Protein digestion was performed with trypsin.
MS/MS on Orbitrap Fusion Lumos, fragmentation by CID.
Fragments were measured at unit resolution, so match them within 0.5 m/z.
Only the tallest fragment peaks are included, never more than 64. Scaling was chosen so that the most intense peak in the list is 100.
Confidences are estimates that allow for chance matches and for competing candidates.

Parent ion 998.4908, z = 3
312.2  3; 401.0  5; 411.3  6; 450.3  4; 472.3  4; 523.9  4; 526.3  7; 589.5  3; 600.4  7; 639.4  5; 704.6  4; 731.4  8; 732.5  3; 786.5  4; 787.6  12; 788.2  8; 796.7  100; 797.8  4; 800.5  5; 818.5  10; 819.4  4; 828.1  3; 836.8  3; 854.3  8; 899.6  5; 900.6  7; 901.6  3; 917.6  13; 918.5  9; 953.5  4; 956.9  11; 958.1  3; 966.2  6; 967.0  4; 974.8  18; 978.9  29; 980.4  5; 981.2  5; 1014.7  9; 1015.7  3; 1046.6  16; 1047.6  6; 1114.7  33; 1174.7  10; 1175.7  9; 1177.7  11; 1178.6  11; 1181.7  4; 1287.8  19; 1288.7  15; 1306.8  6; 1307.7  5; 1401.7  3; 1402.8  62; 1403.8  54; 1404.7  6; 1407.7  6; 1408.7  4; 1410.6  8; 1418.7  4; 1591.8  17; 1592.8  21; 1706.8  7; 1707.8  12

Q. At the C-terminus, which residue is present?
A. Arginine, R.

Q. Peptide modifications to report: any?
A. Yes, modified as follows: a TMT 6/10/11-plex tag on the N-terminus.

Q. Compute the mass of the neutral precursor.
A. In daltons, 2992.451, from (m/z − 1.00728) × 3.

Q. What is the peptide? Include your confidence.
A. [+229.1629]-EIQMSVEQIDPSTEYNNFIDVHR [very strong]

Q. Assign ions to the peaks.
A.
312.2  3 y2+; 401.0  5 ?; 411.3  6 y3+; 450.3  4 ?; 472.3  4 b2+; 523.9  4 ?; 526.3  7 y4+; 589.5  3 y9++; 600.4  7 b3+; 639.4  5 y5+; 704.6  4 y11++; 731.4  8 b4+; 732.5  3 b4+ isotope; 786.5  4 y6+; 787.6  12 y13-H2O++; 788.2  8 ?; 796.7  100 y13++; 797.8  4 ?; 800.5  5 b5-H2O+; 818.5  10 b5+; 819.4  4 b5+ isotope; 828.1  3 ?; 836.8  3 ?; 854.3  8 y14++; 899.6  5 b6-H2O+; 900.6  7 ?; 901.6  3 ?; 917.6  13 b6+; 918.5  9 b6+ isotope; 953.5  4 ?; 956.9  11 ?; 958.1  3 ?; 966.2  6 ?; 967.0  4 ?; 974.8  18 y16++; 978.9  29 ?; 980.4  5 ?; 981.2  5 ?; 1014.7  9 y8+; 1015.7  3 y8+ isotope; 1046.6  16 b7+; 1047.6  6 ?; 1114.7  33 ?; 1174.7  10 b8+; 1175.7  9 b8+ isotope; 1177.7  11 y9+; 1178.6  11 ?; 1181.7  4 ?; 1287.8  19 b9+; 1288.7  15 ?; 1306.8  6 y10+; 1307.7  5 y10+ isotope; 1401.7  3 ?; 1402.8  62 b10+; 1403.8  54 b10+ isotope; 1404.7  6 ?; 1407.7  6 y11+; 1408.7  4 y11+ isotope; 1410.6  8 b22++; 1418.7  4 ?; 1591.8  17 y13+; 1592.8  21 y13+ isotope; 1706.8  7 y14+; 1707.8  12 ?

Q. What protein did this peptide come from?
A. Tyrosine-protein kinase Fer (FER, P16591), residues 246 to 268.